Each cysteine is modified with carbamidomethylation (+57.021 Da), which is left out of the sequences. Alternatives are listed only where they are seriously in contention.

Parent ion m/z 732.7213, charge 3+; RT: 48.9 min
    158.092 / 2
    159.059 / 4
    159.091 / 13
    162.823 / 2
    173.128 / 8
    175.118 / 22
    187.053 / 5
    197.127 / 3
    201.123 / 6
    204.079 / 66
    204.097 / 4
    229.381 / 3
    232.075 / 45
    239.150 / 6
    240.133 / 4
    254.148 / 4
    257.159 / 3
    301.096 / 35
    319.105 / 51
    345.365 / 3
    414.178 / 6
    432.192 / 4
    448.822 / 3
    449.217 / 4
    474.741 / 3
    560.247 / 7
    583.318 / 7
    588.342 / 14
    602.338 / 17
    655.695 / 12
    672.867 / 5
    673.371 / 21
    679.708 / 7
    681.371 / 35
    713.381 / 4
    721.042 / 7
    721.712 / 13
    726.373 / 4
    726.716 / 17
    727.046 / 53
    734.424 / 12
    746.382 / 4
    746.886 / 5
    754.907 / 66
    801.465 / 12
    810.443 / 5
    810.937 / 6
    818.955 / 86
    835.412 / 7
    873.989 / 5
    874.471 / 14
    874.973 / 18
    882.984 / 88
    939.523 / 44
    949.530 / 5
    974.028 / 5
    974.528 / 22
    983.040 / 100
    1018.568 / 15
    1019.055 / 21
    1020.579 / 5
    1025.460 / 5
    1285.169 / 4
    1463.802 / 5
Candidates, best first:
  CASLQKFGERAFKAWAVAR | 99%
Elemental formula: C99H154N30O25S
Monoisotopic mass: 2195.1422 Da
Precursor error: -0.1 ppm
Taxon: Homo sapiens
Observed mass: 2195.142 Da
Residues the ladder does not order: G8-E9, R10-F12, W15-A18
What each peak is:
- y1-17, 158.092
- W immonium, 159.091
- internal SL-28, 173.128
- y1, 175.118
- internal SL, 201.123
- a2, 204.079
- b2, 232.075
- internal QK, 257.159
- b3-18, 301.096
- b3, 319.105
- b4-18, 414.178
- b4, 432.192
- b5, 560.247
- y10^2, 588.342
- y5, 602.338
- y17^3, 655.695
- y12-17^2, 672.867
- y6, 673.371
- y12^2, 681.371
- precursor-18^3, 726.716
- precursor-17^3, 727.046
- y13^2, 754.907
- y7, 801.465
- y14-17^2, 810.443
- y14^2, 818.955
- b7, 835.412
- y15-17^2, 874.471
- y15-17^2 isotope, 874.973
- y15^2, 882.984
- y16^2, 939.523
- y17-18^2, 974.028
- y17-17^2, 974.528
- y17^2, 983.040
- y18^2, 1018.568

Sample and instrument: The analysed material came from Homo sapiens. Conditions of this sample: material: urine; method: MStern blot, Q Exactive, 75 min gradient, DDA. Cleaved with trypsin. Frag. method: HCD.